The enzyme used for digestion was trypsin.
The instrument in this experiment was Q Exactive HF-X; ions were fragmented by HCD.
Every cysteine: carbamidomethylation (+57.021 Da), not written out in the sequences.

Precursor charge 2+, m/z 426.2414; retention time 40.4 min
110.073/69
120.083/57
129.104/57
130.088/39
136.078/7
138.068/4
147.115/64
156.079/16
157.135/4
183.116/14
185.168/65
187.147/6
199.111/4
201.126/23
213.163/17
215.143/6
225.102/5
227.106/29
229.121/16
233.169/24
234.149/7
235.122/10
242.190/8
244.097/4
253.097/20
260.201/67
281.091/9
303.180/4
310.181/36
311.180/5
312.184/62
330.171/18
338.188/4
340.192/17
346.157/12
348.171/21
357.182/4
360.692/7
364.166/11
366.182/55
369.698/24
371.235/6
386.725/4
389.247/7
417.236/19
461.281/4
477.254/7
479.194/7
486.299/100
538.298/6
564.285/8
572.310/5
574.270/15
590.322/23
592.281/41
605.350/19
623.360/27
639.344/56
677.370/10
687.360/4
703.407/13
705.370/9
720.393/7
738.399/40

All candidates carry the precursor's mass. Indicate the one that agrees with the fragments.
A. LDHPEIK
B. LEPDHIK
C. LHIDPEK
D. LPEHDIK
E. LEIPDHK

Answer: A
Count the b and y ions that match: 11 for A, 6 for B, 3 for C, 7 for D and 3 for E.

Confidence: 99%
Ion assignments:
* 110.073 = H immonium
* 129.104 = y1-H2O+
* 130.088 = y1-NH3+
* 147.115 = y1+
* 199.111 = PE-CO internal
* 201.126 = a2+
* 225.102 = DH-CO internal
* 227.106 = PE internal
* 229.121 = b2+
* 235.122 = HP internal
* 242.190 = y2-H2O+
* 253.097 = DH internal
* 260.201 = y2+
* 303.180 = y5-H2O++
* 312.184 = y5++
* 338.188 = a3+
* 340.192 = PEI internal
* 346.157 = HPE-H2O internal
* 348.171 = b3-H2O+
* 360.692 = y6-H2O++
* 364.166 = HPE internal
* 366.182 = b3+
* 369.698 = y6++
* 371.235 = y3-H2O+
* 389.247 = y3+
* 417.236 = prec-H2O++
* 477.254 = HPEI internal
* 479.194 = DHPE internal
* 486.299 = y4+
* 564.285 = a5+
* 574.270 = b5-H2O+
* 592.281 = b5+
* 605.350 = y5-H2O+
* 623.360 = y5+
* 677.370 = a6+
* 687.360 = b6-H2O+
* 705.370 = b6+